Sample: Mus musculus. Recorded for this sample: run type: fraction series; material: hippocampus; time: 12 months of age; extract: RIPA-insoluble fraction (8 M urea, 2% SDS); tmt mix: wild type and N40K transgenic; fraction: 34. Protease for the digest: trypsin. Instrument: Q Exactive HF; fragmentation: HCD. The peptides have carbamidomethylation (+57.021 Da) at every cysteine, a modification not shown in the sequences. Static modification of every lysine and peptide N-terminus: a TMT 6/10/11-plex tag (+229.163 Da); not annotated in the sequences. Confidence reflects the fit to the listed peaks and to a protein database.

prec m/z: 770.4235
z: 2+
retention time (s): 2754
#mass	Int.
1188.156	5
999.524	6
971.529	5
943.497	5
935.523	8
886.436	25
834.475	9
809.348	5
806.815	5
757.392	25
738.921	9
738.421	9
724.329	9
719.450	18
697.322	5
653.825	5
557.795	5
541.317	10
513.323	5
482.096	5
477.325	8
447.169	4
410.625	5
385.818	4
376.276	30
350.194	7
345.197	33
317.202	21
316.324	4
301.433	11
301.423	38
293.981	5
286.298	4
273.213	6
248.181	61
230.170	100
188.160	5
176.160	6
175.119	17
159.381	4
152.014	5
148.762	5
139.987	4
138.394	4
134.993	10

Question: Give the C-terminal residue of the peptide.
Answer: Lysine, written K.

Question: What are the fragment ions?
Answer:
ion	m/z
y1 +K	376.28
y2 +T	477.33
y4 +EI	719.45
y5 +D	834.48
y6 +T	935.52
b1 +D	345.20
b3-CH4SO	541.32
b5-CH4SO	757.39
b6-CH4SO	886.44
b7-CH4SO	999.52
a1	317.20
prec-CH4SO++	738.42
intact tag	230.17
prec-CH4SO++ isotope	738.92

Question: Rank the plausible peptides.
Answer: DM[+15.9949]LTDEITK
Confidence: confident

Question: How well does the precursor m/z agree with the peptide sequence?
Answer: The theoretical m/z is 770.4207, which gives an error of +3.7 ppm.

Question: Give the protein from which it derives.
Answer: Focadhesin (Focad, A2AKG8), residues 936 to 944.